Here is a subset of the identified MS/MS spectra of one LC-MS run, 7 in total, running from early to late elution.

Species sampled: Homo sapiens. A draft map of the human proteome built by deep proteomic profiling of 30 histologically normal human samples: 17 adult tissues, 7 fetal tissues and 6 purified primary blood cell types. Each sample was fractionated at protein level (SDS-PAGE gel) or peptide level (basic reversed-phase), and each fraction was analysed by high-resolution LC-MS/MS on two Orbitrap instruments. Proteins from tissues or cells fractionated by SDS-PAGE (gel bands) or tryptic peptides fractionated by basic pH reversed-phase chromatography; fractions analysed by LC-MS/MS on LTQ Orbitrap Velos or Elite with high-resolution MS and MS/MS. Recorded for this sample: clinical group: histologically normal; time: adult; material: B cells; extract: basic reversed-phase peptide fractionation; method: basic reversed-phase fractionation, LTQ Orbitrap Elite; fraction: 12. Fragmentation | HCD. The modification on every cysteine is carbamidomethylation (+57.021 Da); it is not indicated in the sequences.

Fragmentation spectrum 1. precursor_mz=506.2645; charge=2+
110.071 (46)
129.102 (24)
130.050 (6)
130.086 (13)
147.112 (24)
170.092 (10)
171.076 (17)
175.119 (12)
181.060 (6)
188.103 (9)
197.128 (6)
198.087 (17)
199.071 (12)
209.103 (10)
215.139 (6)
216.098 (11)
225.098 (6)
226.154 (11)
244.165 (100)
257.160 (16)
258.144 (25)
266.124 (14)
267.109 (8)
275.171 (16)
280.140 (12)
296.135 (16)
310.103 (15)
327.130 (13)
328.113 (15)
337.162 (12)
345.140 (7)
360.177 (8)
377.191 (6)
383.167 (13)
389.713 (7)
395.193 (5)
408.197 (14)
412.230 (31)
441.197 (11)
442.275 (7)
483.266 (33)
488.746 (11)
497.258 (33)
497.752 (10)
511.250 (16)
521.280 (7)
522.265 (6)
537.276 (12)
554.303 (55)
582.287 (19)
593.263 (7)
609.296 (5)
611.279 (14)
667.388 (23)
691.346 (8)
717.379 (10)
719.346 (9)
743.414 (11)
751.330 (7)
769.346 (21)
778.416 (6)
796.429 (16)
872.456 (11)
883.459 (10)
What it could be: {"QSELAAHQK": "99%"}
Peak identities:
147.112	y(1)
275.171	y(2)
412.230	y(3)
483.266	y(4)
554.303	y(5)
667.388	y(6)
796.429	y(7)
883.459	y(8)
216.098	b(2)
345.140	b(3)
129.102	y(1)-H2O
130.086	y(1)-NH3
257.160	y(2)-H2O
258.144	y(2)-NH3
537.276	y(5)-NH3
778.416	y(7)-H2O
389.713	y(7)-H2O^2
198.087	b(2)-H2O
199.071	b(2)-NH3
327.130	b(3)-H2O
328.113	b(3)-NH3
441.197	b(4)-NH3
511.250	b(5)-H2O
582.287	b(6)-H2O
719.346	b(7)-H2O
360.177	b(7)-H2O^2
188.103	a(2)
497.258	precursor-H2O^2
497.752	precursor-NH3^2
209.103	internal-AH
266.124	internal-HQ
280.140	internal-AAH
337.162	internal-AHQ
408.197	internal-AAHQ
110.071	immonium H

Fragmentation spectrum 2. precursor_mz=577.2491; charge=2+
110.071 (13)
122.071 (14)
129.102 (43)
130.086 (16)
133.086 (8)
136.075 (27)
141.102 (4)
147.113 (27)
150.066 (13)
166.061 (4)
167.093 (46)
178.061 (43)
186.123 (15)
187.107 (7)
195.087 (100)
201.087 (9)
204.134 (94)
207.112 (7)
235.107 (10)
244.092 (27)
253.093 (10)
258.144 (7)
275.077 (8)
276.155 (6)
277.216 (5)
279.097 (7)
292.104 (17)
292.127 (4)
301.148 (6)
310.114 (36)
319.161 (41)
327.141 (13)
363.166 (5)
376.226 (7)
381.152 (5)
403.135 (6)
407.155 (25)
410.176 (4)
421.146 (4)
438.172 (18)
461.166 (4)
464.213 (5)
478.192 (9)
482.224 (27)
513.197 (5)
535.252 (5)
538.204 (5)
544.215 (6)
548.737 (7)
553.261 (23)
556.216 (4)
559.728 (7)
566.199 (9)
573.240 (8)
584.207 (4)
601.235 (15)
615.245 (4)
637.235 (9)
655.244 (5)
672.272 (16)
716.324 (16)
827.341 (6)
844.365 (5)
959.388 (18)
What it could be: {"GHDQYAYDGK": "85%", "GHN(deam)QYAYDGK": "5%"}
Peak identities (top candidate):
147.113	y(1)
204.134	y(2)
319.161	y(3)
482.224	y(4)
553.261	y(5)
716.324	y(6)
548.737	y(9)^2
195.087	b(2)
310.114	b(3)
438.172	b(4)
601.235	b(5)
672.272	b(6)
129.102	y(1)-H2O
130.086	y(1)-NH3
186.123	y(2)-H2O
187.107	y(2)-NH3
301.148	y(3)-H2O
464.213	y(4)-H2O
535.252	y(5)-H2O
292.104	b(3)-H2O
421.146	b(4)-NH3
584.207	b(5)-NH3
655.244	b(6)-NH3
167.093	a(2)
410.176	a(4)
573.240	a(5)
207.112	internal-YA-CO
235.107	internal-YA
244.092	internal-DQ
253.093	internal-HD
279.097	internal-YD
292.127	internal-QY
363.166	internal-QYA
381.152	internal-HDQ
407.155	internal-DQY
478.192	internal-DQYA
513.197	internal-YAYD
544.215	internal-HDQY
110.071	immonium H
136.075	immonium Y

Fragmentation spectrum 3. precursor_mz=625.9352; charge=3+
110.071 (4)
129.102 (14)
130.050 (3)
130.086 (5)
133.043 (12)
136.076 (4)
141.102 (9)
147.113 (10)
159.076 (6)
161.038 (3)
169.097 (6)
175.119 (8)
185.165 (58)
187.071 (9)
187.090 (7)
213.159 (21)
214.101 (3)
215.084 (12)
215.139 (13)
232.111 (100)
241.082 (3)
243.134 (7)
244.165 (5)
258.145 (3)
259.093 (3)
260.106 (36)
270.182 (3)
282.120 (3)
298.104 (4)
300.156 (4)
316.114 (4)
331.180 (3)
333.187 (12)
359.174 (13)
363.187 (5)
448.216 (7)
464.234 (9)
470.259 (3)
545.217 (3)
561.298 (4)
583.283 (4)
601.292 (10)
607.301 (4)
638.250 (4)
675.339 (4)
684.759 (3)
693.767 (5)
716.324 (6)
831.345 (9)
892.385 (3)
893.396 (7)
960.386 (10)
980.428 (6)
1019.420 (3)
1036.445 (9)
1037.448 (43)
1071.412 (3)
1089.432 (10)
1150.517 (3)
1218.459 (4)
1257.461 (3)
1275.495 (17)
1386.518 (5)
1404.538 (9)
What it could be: {"CVVLEGEEEDDHTSEK": "99%"}
Peak identities:
147.113	y(1)
363.187	y(3)
464.234	y(4)
716.324	y(6)
831.345	y(7)
960.386	y(8)
1089.432	y(9)
545.217	y(9)^2
1218.459	y(10)
638.250	y(11)^2
1404.538	y(12)
260.106	b(2)
359.174	b(3)
601.292	b(5)
1275.495	b(11)
129.102	y(1)-H2O
130.086	y(1)-NH3
258.145	y(2)-H2O
1071.412	y(9)-H2O
1386.518	y(12)-H2O
693.767	y(12)-H2O^2
583.283	b(5)-H2O
133.043	a(1)
232.111	a(2)
331.180	a(3)
159.076	internal-EG-CO
185.165	internal-VL-CO
187.071	internal-EG
213.159	internal-VL
215.139	internal-LE-CO
241.082	internal-EE-H2O
243.134	internal-LE
259.093	internal-EE
298.104	internal-EGE-H2O
300.156	internal-LEG
316.114	internal-EGE
110.071	immonium H

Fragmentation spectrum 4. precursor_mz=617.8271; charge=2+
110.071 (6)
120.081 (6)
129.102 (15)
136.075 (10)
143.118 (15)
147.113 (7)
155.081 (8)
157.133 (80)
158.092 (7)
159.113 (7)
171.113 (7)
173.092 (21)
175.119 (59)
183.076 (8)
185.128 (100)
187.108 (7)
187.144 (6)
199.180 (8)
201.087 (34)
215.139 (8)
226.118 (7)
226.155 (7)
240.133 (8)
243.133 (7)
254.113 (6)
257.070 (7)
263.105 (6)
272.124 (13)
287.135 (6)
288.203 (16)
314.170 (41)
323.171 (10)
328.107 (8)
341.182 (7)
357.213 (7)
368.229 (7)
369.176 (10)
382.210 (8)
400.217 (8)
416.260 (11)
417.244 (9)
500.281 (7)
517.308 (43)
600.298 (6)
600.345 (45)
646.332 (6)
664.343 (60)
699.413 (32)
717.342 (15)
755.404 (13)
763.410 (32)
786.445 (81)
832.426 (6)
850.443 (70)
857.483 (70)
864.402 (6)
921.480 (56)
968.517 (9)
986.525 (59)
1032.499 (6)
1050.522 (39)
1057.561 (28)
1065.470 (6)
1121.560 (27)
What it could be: {"LAEASVM(ox)TQLR": "99%"}
Peak identities:
175.119	y(1)
288.203	y(2)
416.260	y(3)
517.308	y(4)
664.343	y(5)
763.410	y(6)
382.210	y(6)^2
850.443	y(7)
921.480	y(8)
1050.522	y(9)
1121.560	y(10)
185.128	b(2)
314.170	b(3)
158.092	y(1)-NH3
500.281	y(4)-NH3
600.345	y(5)-CH4SO
646.332	y(5)-H2O
699.413	y(6)-CH4SO
786.445	y(7)-CH4SO
832.426	y(7)-H2O
857.483	y(8)-CH4SO
986.525	y(9)-CH4SO
1057.561	y(10)-CH4SO
157.133	a(2)
159.113	internal-SV-CO
173.092	internal-AE-CO
183.076	internal-AE-H2O
187.108	internal-SV
201.087	internal-AE
254.113	internal-AEA-H2O
272.124	internal-AEA

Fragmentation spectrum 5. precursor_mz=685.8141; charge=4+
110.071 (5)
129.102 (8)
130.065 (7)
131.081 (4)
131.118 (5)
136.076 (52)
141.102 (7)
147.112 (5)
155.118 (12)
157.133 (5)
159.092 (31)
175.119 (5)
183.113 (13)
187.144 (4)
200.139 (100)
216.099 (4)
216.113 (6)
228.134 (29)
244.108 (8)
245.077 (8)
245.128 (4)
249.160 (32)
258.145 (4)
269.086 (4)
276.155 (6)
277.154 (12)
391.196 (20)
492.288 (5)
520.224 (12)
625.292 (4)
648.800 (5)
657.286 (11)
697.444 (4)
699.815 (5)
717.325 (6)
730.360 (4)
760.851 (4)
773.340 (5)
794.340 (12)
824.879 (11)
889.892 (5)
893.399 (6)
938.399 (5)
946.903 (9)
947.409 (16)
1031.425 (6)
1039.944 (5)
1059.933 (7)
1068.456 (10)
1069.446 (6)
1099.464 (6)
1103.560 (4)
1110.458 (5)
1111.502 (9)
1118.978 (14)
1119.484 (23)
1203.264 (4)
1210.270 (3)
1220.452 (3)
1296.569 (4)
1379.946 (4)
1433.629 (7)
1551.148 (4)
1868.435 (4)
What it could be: {"NIYLTGWDESQANHFAVHHDEEK": "99%"}
Peak identities:
147.112	y(1)
276.155	y(2)
520.224	y(4)
657.286	y(5)
794.340	y(6)
893.399	y(7)
1111.502	y(9)
1433.629	y(12)
717.325	y(12)^2
824.879	y(14)^2
946.903	y(16)^2
1039.944	y(17)^2
1068.456	y(18)^2
1118.978	y(19)^2
228.134	b(2)
391.196	b(3)
129.102	y(1)-H2O
258.145	y(2)-H2O
947.409	y(8)-NH3
938.399	y(16)-NH3^2
1031.425	y(17)-NH3^2
1059.933	y(18)-NH3^2
1110.458	y(19)-NH3^2
200.139	a(2)
216.099	internal-SQ
216.113	internal-GW-CO
244.108	internal-GW
245.077	internal-DE
249.160	internal-IY-CO
277.154	internal-IY
110.071	immonium H
136.076	immonium Y
159.092	immonium W
1119.484	y(19)^2 isotope

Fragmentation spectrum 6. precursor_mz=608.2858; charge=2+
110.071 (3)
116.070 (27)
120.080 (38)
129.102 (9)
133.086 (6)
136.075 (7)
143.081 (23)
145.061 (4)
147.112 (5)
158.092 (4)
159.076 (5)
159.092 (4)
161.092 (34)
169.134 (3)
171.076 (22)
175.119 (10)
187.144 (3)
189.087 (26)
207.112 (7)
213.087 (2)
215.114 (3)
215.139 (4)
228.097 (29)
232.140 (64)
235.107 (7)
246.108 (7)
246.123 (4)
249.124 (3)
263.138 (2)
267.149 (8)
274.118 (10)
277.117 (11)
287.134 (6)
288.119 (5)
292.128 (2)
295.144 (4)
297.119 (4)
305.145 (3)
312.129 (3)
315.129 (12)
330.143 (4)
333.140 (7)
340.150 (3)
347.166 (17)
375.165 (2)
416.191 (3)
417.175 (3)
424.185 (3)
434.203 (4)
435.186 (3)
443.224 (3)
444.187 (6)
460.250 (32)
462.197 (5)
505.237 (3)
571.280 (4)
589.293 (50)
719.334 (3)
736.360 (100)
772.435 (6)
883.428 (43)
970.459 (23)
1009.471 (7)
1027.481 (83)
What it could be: {"STGSFFELDGR": "99%"}
Peak identities:
175.119	y(1)
232.140	y(2)
347.166	y(3)
460.250	y(4)
589.293	y(5)
736.360	y(6)
883.428	y(7)
970.459	y(8)
1027.481	y(9)
189.087	b(2)
246.108	b(3)
333.140	b(4)
158.092	y(1)-NH3
215.114	y(2)-NH3
330.143	y(3)-NH3
443.224	y(4)-NH3
571.280	y(5)-H2O
719.334	y(6)-NH3
1009.471	y(9)-H2O
505.237	y(9)-H2O^2
171.076	b(2)-H2O
228.097	b(3)-H2O
315.129	b(4)-H2O
462.197	b(5)-H2O
161.092	a(2)
305.145	a(4)
145.061	internal-GS
159.076	internal-TG
207.112	internal-SF-CO
235.107	internal-SF
249.124	internal-FE-CO
267.149	internal-FF-CO
274.118	internal-GSF-H2O
277.117	internal-FE
292.128	internal-GSF
295.144	internal-FF
424.185	internal-FFE
120.080	immonium F

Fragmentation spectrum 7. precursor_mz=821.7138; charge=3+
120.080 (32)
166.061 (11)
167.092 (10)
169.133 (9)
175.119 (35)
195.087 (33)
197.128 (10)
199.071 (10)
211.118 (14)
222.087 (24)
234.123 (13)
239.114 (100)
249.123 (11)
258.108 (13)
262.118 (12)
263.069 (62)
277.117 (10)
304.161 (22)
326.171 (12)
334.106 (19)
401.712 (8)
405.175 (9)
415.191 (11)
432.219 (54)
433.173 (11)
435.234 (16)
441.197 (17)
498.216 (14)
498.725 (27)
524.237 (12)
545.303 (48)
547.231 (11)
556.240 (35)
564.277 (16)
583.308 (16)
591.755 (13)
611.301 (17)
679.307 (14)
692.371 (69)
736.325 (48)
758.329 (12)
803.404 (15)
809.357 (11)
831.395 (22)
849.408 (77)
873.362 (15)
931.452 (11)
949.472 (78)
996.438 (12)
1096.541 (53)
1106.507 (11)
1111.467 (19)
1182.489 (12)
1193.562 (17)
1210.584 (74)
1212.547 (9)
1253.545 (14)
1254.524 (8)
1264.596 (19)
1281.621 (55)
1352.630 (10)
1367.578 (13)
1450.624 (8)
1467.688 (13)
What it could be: {"THPVEDGIM(ox)DAANFEQFLQER": "99%"}
Peak identities:
175.119	y(1)
304.161	y(2)
432.219	y(3)
545.303	y(4)
692.371	y(5)
949.472	y(7)
1096.541	y(8)
1210.584	y(9)
1281.621	y(10)
1467.688	y(12)
239.114	b(2)
435.234	b(4)
564.277	b(5)
679.307	b(6)
736.325	b(7)
849.408	b(8)
996.438	b(9)
498.725	b(9)^2
1111.467	b(10)
556.240	b(10)^2
591.755	b(11)^2
1253.545	b(12)
1367.578	b(13)
415.191	y(3)-NH3
803.404	y(6)-NH3
401.712	y(6)-H2O^2
1193.562	y(9)-NH3
1264.596	y(10)-NH3
831.395	b(8)-H2O
547.231	b(10)-H2O^2
211.118	a(2)
169.133	internal-PV-CO
197.128	internal-PV
234.123	internal-NF-CO
249.123	internal-FE-CO
258.108	internal-EQ
262.118	internal-NF
263.069	internal-M(ox)D
277.117	internal-FE
326.171	internal-PVE
334.106	internal-M(ox)DA
405.175	internal-FEQ
433.173	internal-DGIM(ox)
441.197	internal-PVED
498.216	internal-PVEDG
611.301	internal-PVEDGI
120.080	immonium F